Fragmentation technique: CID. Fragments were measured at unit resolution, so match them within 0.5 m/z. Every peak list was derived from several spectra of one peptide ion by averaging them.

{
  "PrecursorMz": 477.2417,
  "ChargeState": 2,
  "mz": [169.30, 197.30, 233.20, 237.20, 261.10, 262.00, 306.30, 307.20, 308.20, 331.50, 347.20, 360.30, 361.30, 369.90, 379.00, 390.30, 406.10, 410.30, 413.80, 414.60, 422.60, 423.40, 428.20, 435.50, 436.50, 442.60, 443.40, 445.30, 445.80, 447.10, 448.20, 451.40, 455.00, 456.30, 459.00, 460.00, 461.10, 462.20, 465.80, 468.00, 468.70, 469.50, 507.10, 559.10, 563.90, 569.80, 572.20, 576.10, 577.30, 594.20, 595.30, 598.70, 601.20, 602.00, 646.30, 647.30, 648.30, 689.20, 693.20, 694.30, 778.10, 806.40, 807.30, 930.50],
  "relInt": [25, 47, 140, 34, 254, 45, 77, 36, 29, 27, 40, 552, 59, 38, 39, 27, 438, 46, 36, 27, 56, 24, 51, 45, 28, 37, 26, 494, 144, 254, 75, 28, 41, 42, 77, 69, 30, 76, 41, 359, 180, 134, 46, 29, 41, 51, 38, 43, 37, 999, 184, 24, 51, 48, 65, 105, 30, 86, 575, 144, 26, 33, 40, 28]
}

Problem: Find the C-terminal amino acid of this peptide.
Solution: Lysine, symbol K.

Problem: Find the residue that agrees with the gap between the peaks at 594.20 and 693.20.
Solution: The peaks are 99.00 apart, matching valine (V) with residue mass 99.07.

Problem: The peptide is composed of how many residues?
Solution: Residue count: 8.

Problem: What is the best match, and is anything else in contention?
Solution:
1) M[Oxidation]LVFGQDK [99%]

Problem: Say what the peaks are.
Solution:
ion	m/z
y4	447.10
y5	594.20
y6	693.20
y7	806.40
b2	261.10
b3	360.30
b4	507.10
b7	807.30
a2	233.20
precursor-H2O^2	468.00
b3 iso1	361.30
y4 iso1	448.20
y5 iso1	595.30
y6 iso1	694.30

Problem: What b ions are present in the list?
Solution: b2, b3, b4 and b7.